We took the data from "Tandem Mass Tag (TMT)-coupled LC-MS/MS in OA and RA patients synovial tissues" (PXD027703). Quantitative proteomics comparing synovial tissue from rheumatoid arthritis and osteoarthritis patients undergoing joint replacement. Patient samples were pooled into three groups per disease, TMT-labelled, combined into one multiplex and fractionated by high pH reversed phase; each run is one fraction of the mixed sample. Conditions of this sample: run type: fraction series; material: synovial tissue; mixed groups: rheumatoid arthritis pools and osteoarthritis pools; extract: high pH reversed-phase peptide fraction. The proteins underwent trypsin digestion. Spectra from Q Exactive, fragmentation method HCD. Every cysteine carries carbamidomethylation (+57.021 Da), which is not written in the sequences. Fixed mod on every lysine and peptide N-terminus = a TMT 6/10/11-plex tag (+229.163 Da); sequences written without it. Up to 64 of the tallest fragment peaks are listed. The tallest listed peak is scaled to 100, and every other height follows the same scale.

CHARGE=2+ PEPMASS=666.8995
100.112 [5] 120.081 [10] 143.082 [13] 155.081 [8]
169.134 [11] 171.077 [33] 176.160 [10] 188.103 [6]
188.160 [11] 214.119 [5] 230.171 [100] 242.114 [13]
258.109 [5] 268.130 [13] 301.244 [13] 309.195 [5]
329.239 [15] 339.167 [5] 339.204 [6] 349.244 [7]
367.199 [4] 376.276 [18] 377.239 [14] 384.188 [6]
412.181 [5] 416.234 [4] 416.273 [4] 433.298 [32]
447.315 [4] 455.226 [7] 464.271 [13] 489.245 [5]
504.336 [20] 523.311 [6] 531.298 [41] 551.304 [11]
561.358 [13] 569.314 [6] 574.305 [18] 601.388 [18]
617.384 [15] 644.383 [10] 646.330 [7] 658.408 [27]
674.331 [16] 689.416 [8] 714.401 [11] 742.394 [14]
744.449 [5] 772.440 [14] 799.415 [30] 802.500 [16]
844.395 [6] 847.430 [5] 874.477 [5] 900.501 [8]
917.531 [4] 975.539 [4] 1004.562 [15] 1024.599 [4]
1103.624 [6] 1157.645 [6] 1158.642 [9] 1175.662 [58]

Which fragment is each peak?
376.276 y1 +K; 433.298 y2 +G; 561.358 y3 +Q; 689.416 y4 +Q; 802.500 y5 +L; 917.531 y6 +D; 1004.562 y7 +S; 329.239 b1 +V; 416.273 b2 +S; 531.298 b3 +D; 644.383 b4 +L; 772.440 b5 +Q; 900.501 b6 +Q; 301.244 a1; 744.449 a5; 230.171 cleaved tag

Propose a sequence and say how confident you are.
VSDLQQGK - 0.99

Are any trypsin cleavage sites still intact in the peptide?
Zero.